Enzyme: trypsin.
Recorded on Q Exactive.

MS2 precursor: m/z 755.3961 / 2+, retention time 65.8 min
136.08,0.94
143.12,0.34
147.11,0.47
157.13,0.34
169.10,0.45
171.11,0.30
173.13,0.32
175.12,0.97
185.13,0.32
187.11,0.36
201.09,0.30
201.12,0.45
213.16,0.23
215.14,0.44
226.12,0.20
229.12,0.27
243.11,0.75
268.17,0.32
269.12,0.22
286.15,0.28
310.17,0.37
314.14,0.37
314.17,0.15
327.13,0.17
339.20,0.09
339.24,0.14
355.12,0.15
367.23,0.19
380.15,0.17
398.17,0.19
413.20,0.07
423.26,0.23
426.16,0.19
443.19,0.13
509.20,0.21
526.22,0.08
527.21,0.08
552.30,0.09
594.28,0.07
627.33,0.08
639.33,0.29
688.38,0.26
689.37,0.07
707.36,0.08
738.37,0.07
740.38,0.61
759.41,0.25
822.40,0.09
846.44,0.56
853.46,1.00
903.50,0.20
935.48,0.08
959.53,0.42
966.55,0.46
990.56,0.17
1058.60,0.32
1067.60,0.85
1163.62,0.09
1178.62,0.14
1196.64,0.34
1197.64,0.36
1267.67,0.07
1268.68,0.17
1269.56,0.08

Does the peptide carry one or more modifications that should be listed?
Nope.

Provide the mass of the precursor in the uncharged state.
M = (m/z − 1.00728) × 2 = 1508.778 Da.

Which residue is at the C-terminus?
K (lysine).

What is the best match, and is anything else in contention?
AGNAETILTSELYK (99%)

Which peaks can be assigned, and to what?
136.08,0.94 imm(Y)
143.12,0.34 unassigned
147.11,0.47 y_1
157.13,0.34 unassigned
169.10,0.45 unassigned
171.11,0.30 unassigned
173.13,0.32 unassigned
175.12,0.97 unassigned
185.13,0.32 unassigned
187.11,0.36 unassigned
201.09,0.30 AE internal
201.12,0.45 unassigned
213.16,0.23 unassigned
215.14,0.44 TI internal
226.12,0.20 unassigned
229.12,0.27 unassigned
243.11,0.75 b_3
268.17,0.32 unassigned
269.12,0.22 unassigned
286.15,0.28 a_4
310.17,0.37 y_2
314.14,0.37 b_4
314.17,0.15 unassigned
327.13,0.17 unassigned
339.20,0.09 unassigned
339.24,0.14 unassigned
355.12,0.15 unassigned
367.23,0.19 unassigned
380.15,0.17 unassigned
398.17,0.19 unassigned
413.20,0.07 unassigned
423.26,0.23 y_3
426.16,0.19 b_5-NH3
443.19,0.13 b_5
509.20,0.21 unassigned
526.22,0.08 b_6-H2O
527.21,0.08 b_6-NH3
552.30,0.09 y_4
594.28,0.07 unassigned
627.33,0.08 unassigned
639.33,0.29 y_5
688.38,0.26 unassigned
689.37,0.07 unassigned
707.36,0.08 unassigned
738.37,0.07 unassigned
740.38,0.61 y_6
759.41,0.25 unassigned
822.40,0.09 unassigned
846.44,0.56 unassigned
853.46,1.00 y_7
903.50,0.20 unassigned
935.48,0.08 unassigned
959.53,0.42 unassigned
966.55,0.46 y_8
990.56,0.17 unassigned
1058.60,0.32 unassigned
1067.60,0.85 y_9
1163.62,0.09 unassigned
1178.62,0.14 y_10-H2O
1196.64,0.34 y_10
1197.64,0.36 y_10 M+1
1267.67,0.07 y_11
1268.68,0.17 unassigned
1269.56,0.08 unassigned

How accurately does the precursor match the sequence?
The error is +3.6 ppm, given a calculated m/z of 755.3934.